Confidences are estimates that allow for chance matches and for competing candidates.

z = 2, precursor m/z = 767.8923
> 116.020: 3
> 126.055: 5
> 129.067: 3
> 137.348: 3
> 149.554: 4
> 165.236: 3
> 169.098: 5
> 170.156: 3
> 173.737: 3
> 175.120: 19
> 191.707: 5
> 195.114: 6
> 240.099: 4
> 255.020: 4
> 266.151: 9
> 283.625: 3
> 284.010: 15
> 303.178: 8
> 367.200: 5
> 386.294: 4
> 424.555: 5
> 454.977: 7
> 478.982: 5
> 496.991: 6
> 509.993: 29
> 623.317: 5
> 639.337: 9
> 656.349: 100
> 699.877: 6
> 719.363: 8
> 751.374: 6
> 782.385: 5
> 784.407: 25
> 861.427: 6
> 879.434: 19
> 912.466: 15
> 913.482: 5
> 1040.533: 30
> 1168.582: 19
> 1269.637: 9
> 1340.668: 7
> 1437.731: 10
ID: PPATQQQQPQQQR [almost certain]
Modified residues: none; Bond coverage: 10 of 12; Protein: Heterogeneous nuclear ribonucleoprotein U (HNRNPU, Q00839); Precursor neutral mass: 1533.770 Da; Residues whose order the peaks leave open: P9-Q11
Interpreted peaks: 169.10 -> internal-PA, 175.12 -> y1, 195.11 -> b2, 266.15 -> b3, 303.18 -> y2, 367.20 -> b4, 623.32 -> b6, 656.35 -> y5, 719.36 -> y12++, 751.37 -> b7, 784.41 -> y6, 861.43 -> b8-H2O, 879.43 -> b8, 912.47 -> y7, 1040.53 -> y8, 1168.58 -> y9, 1269.64 -> y10, 1340.67 -> y11, 1437.73 -> y12

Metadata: The origin of the sample is Homo sapiens. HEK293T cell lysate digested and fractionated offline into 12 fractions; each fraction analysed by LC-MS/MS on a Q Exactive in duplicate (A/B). Recorded for this sample: strain: HEK293T; material: cells; method: Q Exactive, data-dependent MS/MS. Fragmented by HCD.